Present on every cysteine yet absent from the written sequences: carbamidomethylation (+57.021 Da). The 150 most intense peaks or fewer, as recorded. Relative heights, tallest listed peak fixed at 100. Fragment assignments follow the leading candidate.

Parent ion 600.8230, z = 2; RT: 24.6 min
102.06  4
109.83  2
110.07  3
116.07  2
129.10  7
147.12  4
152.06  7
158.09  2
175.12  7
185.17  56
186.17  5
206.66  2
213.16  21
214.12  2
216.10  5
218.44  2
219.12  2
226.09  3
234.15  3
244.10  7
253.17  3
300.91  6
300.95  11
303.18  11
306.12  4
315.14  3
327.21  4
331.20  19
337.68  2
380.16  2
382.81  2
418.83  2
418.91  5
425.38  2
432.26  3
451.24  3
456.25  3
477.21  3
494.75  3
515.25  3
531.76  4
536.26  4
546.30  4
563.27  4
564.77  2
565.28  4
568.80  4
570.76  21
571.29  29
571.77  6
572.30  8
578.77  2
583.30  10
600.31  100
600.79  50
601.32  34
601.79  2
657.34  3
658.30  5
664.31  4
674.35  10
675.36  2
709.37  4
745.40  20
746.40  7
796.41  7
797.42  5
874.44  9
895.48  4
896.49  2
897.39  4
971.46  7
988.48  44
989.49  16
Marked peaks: y1 +K at 147.12, y2 +S at 234.15, y3 +P at 331.20, y4 +T at 432.26, y5 +N at 546.30, y6 +Q at 674.35, y6(2+) at 337.68, y7 +A at 745.40, y8 +E at 874.44, y9 +N at 988.48, y9(2+) at 494.75, b2 +LV at 213.16, b3 +N at 327.21, b4 +E at 456.25, y1-H2O at 129.10, y6-NH3 at 657.34, y9-NH3 at 971.46, a2 at 185.17, int(VN) at 214.12, int(NT) at 216.10, int(NE-H2O) at 226.09, int(NE) at 244.10, int(NEA) at 315.14, Imm-E at 102.06, a2 M+1 at 186.17, y7 M+1 at 746.40, y9 M+1 at 989.49
Putative peptide: LVNEAQNTPSK
Reliability: 0.99
Competing matches: n/a
Modifications: none
Explained intensity: 40%
Bond coverage: 9 of 10
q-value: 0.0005
Taxon: Carnobacterium divergens
Order not shown by the fragments: L1-V2

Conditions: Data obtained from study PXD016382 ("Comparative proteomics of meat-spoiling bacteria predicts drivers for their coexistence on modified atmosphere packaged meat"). The protease here was trypsin. Instrument = Q Exactive HF-X; fragmentation = HCD.